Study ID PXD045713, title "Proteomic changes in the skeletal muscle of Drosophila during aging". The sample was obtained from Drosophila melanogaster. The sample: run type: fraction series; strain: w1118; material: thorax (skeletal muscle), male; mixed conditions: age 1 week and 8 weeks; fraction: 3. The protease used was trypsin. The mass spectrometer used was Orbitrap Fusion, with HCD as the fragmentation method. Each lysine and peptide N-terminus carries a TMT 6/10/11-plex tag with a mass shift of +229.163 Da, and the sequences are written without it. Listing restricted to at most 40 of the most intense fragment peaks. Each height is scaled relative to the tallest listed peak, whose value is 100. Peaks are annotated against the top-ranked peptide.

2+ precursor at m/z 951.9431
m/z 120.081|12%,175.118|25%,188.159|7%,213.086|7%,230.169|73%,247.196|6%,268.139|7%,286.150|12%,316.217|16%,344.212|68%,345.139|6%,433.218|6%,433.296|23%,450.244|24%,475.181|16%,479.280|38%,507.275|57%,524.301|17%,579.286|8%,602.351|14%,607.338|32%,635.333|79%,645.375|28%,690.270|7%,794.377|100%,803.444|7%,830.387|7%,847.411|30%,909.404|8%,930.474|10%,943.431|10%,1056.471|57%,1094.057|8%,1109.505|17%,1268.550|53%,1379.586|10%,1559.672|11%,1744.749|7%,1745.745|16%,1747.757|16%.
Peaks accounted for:
ion	m/z
y6	794.38
b3	635.33
tag ion	230.17
b1	344.21
b2	507.28
y8	1056.47
y10	1268.55
a2	479.28
a3	607.34
b5	847.41
y1	175.12
y3	450.24
b7	1109.51
a1	316.22
int. PDFD	475.18
Imm-F	120.08
y2-NH3	286.15
y12	1559.67
parent-NH3++	943.43
y11-NH3	1379.59
y7	909.40
y4	579.29
int. PD	213.09
b5-NH3	830.39
int. PDFDSQ	690.27
int. SQE	345.14
y3-NH3	433.22
Top candidate: NYQPDFDSQEFQR
Estimated confidence: almost certain
Next best: none in contention
Mods: only the fixed ones; Elemental formula: C81[13C]4H120N21[15N]O28; Calculated mass: 1901.8747 Da; Precursor error: -1.6 ppm; Intensity explained: 83%; Bonds covered: 9 of 12; Precursor neutral mass: 1901.872 Da; Order taken from the database: P4-D5, S8-Q9, F11-Q12